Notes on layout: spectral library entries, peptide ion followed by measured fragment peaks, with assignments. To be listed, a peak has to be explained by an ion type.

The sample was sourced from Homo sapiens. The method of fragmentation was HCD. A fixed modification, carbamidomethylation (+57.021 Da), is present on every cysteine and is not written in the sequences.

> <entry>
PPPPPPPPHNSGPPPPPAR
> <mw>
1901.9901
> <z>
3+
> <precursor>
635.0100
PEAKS
(110.0722 5) (immonium H); (155.0819 7) (int(GP)); (167.1184 15) (a2); (195.1137 43) (b2); (292.1660 13) (b3)
(366.2152 57) (y7^2); (537.3187 32) (y5); (537.9531 39) (y16^3); (558.2943 9) (b11^2); (563.7969 10) (y11^2)
(570.3048 32) (y17^3); (577.7939 9) (b12-H2O^2); (602.6536 32) (y18^3); (660.8475 46) (y13^2); (709.3719 54) (y14^2)
(731.4214 18) (y7); (757.8962 100) (y15^2); (788.4430 36) (y8); (806.4222 44) (y16^2); (854.9612 18) (y17^2)
(875.4716 14) (y9); (989.5146 17) (y10)
Probability correct: 0.99

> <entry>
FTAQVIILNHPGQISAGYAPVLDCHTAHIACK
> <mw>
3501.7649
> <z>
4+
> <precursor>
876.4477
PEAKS
(101.0713 19) (immonium Q); (110.0715 25) (immonium H); (120.0808 97) (immonium F); (136.0755 44) (immonium Y); (169.1330 13) (int(PV-CO))
(173.0917 12) (int(TA)); (185.1645 11) (int(VI-CO)); (197.1281 13) (int(PV)); (200.1027 63) (int(AQ)); (200.1385 11) (int(QV-CO))
(213.1599 12) (int(VI)); (221.1281 67) (a2); (228.1340 12) (int(QV)); (231.1125 75) (b2-H2O); (249.1230 60) (b2)
(283.1386 22) (int(PGQ)); (299.1713 34) (int(AQV)); (301.1507 29) (int(TAQ)); (302.1499 54) (b3-H2O); (307.1430 38) (y2)
(365.1916 18) (int(LNH)); (378.1797 46) (y3); (400.2190 20) (int(TAQV)); (412.2535 12) (int(AQVI)); (448.2186 49) (b4)
(478.2742 12) (int(ILNH)); (491.2645 21) (y4); (519.2919 14) (a5); (529.2765 13) (b5-H2O); (547.2880 30) (b5)
(549.2501 20) (y9^2); (628.3195 20) (y5); (663.3080 19) (y11^2); (699.3560 13) (y6); (761.3661 85) (y13^2)
(789.3825 11) (y22^3); (796.8870 24) (y14^2); (800.4079 18) (y7); (873.0878 13) (y24^3); (906.9321 15) (y16^2)
(910.7855 22) (y25^3); (942.4582 14) (y17^2); (948.4756 32) (y26^3); (985.9585 21) (y18^2); (986.1625 48) (y27^3)
(986.4944 100) (y27^3 M+1); (1019.1942 30) (y28^3); (1085.5536 13) (y30^3); (1097.5057 26) (y9); (1183.5712 59) (y22^2)
(1212.5282 34) (y10); (1325.6234 26) (y11); (1521.7209 61) (y13)
Probability correct: 0.99

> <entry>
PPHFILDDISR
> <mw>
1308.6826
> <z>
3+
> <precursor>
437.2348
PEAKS
(110.0715 22) (immonium H); (120.0809 44) (immonium F); (158.0923 8) (y1-NH3); (175.1189 20) (y1); (201.1229 9) (int(IS))
(229.1184 7) (int(LD)); (235.1190 16) (int(PH)); (240.1234 11) (b4^2); (245.1246 12) (y2-NH3); (257.1388 8) (int(HF-CO))
(262.1504 35) (y2); (285.1339 13) (int(HF)); (296.6655 6) (b5^2); (332.1714 22) (b3); (344.1455 8) (int(LDD))
(375.2345 55) (y3); (451.2440 21) (a4); (479.2398 94) (b4); (490.2615 58) (y4); (564.3307 17) (a5)
(587.2774 7) (y5-H2O); (588.2650 5) (y5-NH3); (592.3242 53) (b5); (605.2885 100) (y5); (700.3631 6) (y6-H2O)
(718.3719 60) (y6); (831.4597 7) (y7); (935.4626 5) (b8); (978.5317 5) (y8)
Probability correct: 0.99